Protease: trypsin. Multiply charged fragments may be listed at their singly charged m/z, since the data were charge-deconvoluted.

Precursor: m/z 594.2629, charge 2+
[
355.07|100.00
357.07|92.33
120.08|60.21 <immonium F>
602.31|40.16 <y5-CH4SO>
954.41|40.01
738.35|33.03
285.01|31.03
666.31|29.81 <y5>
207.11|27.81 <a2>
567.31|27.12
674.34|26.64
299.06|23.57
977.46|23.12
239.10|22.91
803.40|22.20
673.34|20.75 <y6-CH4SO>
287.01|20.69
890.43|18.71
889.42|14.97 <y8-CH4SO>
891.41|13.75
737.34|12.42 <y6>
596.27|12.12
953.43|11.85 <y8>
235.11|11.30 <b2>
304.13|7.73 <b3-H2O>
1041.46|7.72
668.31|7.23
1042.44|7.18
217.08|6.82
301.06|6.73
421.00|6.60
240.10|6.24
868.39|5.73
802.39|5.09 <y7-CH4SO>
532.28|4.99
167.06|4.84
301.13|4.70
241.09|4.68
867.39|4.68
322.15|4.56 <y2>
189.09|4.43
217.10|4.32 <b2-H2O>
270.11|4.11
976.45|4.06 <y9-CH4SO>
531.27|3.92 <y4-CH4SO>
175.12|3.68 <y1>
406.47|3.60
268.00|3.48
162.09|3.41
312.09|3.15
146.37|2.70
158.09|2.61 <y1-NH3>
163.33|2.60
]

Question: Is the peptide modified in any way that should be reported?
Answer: Yes. Reportable: carbamidomethylation on C7 and oxidation on M9.

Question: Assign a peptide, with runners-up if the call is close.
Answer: FSSEAAC(cam)LM(ox)R
Chance of being right: 99%

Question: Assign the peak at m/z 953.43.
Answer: That peak, m/z 953.43, is y8: the last 8 residues (SEAACLMR), charge 1+.